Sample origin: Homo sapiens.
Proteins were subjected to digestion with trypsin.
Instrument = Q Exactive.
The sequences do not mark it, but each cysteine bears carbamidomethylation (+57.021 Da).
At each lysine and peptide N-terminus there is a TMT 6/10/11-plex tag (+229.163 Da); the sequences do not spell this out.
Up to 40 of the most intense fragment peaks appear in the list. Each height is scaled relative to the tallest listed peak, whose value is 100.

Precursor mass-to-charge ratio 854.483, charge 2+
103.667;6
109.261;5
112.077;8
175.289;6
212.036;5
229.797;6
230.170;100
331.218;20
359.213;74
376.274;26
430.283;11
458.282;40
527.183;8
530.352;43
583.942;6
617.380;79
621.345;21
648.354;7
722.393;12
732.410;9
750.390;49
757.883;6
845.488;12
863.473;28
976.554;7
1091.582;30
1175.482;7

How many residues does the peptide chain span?
The peptide is 11 residues long.

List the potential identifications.
1. EVYELLDSPGK (firm)

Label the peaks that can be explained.
| m/z | ion |
|---|---|
| 376.274 | y1 |
| 530.352 | y3 |
| 617.380 | y4 |
| 732.410 | y5 |
| 845.488 | y6 |
| 359.213 | b1 |
| 458.282 | b2 |
| 621.345 | b3 |
| 750.390 | b4 |
| 863.473 | b5 |
| 976.554 | b6 |
| 1091.582 | b7 |
| 331.218 | a1 |
| 430.283 | a2 |
| 722.393 | a4 |
| 230.170 | cleaved tag |

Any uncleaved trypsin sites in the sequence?
Count: 0.

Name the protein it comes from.
Bifunctional phosphoribosylaminoimidazole carboxylase/phosphoribosylaminoimidazole succinocarboxamide synthetase (PAICS, P22234), residues 20 to 30.

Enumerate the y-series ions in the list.
y1, y3, y4, y5 and y6.

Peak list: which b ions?
b1, b2, b3, b4, b5, b6 and b7.